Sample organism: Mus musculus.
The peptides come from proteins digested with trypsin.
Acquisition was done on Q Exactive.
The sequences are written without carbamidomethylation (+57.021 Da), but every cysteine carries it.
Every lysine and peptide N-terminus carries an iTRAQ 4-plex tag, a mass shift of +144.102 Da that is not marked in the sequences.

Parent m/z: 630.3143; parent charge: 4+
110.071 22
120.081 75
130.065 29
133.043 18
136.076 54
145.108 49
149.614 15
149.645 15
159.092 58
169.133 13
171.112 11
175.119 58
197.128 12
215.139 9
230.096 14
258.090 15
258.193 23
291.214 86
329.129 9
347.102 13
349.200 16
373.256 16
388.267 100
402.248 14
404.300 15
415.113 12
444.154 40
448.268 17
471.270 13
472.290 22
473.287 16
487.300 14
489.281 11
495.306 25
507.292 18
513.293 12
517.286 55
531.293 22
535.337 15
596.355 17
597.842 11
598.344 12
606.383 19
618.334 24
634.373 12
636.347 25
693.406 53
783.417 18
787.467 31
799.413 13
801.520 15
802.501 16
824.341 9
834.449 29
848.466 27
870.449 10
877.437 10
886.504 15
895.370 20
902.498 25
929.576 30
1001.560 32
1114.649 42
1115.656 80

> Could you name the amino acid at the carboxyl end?
Lysine, written K.

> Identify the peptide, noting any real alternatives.
AVSSFFSGSCVPCADPVAFPK (99%)

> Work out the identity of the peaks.
291.214 [y1+], 388.267 [y2+], 535.337 [y3+], 606.383 [y4+], 802.501 [y6+], 402.248 [b3+], 489.281 [b4+], 636.347 [b5+], 783.417 [b6+], 870.449 [b7+], 471.270 [b4-H2O+], 618.334 [b5-H2O+], 329.129 [PCA internal], 347.102 [CAD internal], 444.154 [PCAD internal], 120.081 [imm(F)], 133.043 [imm(C(cam))], 145.108 [tag ion]

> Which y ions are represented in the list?
y1, y2, y3, y4 and y6.

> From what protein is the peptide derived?
Serotransferrin (Tf, Q921I1), residues 168 to 188; it is shared, with other genes numbering 1.

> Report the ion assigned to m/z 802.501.
m/z 802.501 is due to y6+, that is, the last 6 residues (PVAFPK), charge 1+.